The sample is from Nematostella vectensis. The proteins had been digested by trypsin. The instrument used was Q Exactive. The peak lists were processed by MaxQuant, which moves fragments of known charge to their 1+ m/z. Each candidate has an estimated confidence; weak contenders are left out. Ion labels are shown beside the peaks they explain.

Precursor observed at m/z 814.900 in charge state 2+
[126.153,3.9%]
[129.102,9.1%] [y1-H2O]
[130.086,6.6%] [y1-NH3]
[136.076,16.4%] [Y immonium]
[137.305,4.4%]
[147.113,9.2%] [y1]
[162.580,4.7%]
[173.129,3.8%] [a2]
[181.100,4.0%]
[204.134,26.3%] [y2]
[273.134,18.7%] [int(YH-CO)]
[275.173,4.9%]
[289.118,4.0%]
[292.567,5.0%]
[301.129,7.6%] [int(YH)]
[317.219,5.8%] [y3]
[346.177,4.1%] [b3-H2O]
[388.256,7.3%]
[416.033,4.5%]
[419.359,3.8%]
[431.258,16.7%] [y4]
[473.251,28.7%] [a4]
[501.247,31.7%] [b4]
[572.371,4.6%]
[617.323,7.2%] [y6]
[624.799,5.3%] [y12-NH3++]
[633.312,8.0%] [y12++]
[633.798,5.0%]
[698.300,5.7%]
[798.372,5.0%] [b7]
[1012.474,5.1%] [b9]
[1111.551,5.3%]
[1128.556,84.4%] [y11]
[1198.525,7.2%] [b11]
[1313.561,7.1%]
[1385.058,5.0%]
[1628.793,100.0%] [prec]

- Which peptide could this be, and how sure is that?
  VTYHPEAVDADNLGK
Conf.: high, 99%